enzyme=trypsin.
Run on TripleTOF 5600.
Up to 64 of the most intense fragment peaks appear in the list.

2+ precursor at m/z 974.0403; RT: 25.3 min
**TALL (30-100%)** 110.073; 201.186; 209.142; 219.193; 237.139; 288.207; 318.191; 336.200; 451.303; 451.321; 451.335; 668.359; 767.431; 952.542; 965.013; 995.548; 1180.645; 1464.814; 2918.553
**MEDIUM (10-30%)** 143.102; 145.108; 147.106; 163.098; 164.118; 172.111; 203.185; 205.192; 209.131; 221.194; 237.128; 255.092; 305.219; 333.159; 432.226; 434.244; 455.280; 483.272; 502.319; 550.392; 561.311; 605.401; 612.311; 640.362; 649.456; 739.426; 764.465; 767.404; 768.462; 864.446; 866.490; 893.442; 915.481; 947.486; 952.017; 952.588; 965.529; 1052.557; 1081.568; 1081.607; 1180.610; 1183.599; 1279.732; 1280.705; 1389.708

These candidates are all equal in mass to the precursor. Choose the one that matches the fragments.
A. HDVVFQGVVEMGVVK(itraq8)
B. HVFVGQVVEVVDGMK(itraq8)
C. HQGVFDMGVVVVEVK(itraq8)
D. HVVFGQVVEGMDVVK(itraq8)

HVVFGQVVEGMDVVK(itraq8), labeled D.

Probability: 0.99
Ions assigned: [(237.139, "b2"), (209.142, "a2"), (318.191, "b3-H2O"), (110.073, "imm(H)"), (668.359, "b6"), (1464.814, "y11"), (451.321, "y1"), (336.200, "b3"), (995.548, "b9"), (1180.645, "y8"), (767.431, "b7"), (965.013, "p-H2O^2"), (952.542, "y6"), (866.490, "b8"), (965.529, "p-NH3^2"), (550.392, "y2"), (649.456, "y3"), (1081.568, "y7"), (483.272, "b4"), (432.226, "VFGQ internal"), (455.280, "a4"), (739.426, "a7"), (640.362, "y9^2"), (1052.557, "b10"), (1183.599, "b11"), (1279.732, "y9"), (333.159, "FGQ internal")]